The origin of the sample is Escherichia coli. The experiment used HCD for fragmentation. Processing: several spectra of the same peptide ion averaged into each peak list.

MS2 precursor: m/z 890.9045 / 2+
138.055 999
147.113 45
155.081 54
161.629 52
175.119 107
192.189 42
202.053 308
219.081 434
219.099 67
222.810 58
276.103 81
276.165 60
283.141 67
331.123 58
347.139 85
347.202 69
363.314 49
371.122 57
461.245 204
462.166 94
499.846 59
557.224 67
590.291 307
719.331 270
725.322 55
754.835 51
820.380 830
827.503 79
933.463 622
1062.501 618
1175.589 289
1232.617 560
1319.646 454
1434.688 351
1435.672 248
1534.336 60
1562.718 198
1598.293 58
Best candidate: AM[Oxidation]QDSGLEITEENATR
How sure: high, 99%
Lower-ranked matches: none in contention
Elemental formula: C70H117N21O31S; Calculated mass: 1779.7945 Da; Share of listed intensity explained: 63%; Bonds covered: 12 of 15
Fragment matches: b2-CH4SO (155.081) | y1 (175.119) | b2 (219.081) | M[Oxidation]Q internal (276.103) | y2 (276.165) | b3-CH4SO (283.141) | QDS internal (331.123) | b3 (347.139) | y3 (347.202) | y4 (461.245) | b4 (462.166) | y5 (590.291) | y7 (820.380) | y8 (933.463) | y10 (1175.589) | y11 (1232.617) | y12 (1319.646) | y13 (1434.688) | y13 isotope (1435.672) | y14 (1562.718)